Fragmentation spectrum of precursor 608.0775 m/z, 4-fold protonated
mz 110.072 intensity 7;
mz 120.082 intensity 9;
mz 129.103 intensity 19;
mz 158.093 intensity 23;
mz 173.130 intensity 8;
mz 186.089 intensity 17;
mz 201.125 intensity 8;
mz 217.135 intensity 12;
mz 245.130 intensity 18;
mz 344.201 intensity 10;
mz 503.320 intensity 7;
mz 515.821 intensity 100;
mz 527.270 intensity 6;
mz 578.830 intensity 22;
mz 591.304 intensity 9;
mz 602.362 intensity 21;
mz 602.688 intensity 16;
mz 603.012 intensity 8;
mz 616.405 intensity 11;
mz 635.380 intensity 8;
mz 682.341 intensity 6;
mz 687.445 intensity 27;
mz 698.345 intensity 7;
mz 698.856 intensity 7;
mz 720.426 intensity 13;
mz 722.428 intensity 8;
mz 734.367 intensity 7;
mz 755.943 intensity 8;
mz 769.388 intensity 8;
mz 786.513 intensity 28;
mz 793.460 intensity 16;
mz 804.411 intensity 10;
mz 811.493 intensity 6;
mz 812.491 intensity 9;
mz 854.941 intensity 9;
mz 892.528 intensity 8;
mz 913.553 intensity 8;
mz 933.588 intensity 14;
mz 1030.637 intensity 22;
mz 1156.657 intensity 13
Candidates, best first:
1. KAEGNPKDAAAQVDAAVASFVNKK	90%
Chemical formula: C105H173N31O35
Theoretical neutral mass: 2428.2710 Da
Error: +4.1 ppm
Explained intensity: 17%
Bonds covered: 7 of 23
Protein's organism: Acididesulfobacillus acetoxydans
Residues whose order the peaks leave open: K1-A11, V13-D14, F20-K24
Labelled peaks:
ion	m/z
imm F	120.082
y1-H2O	129.103
b11 2+	527.270
b12 2+	591.304
y5	635.380
b14 2+	698.345
y6	722.428
b16 2+	769.388
y7	793.460
y8	892.528
Likely interfering peptide: NAPFVALKGSLV (2+, m/z 608.36): b2 186.089, y5 503.320, y6 616.405, y7 687.445, y8 786.513, y10 1030.637

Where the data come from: organism=Acididesulfobacillus acetoxydans. Conditions of this sample: strain: DSM 29876; material: cells; medium: anoxic basal medium with glycerol and yeast extract; time: mid-exponential phase; treatment: sulfate as electron acceptor (20 mM sulfate). The proteins underwent trypsin digestion. Fragmentation by HCD; spectra measured on Orbitrap Exploris 480.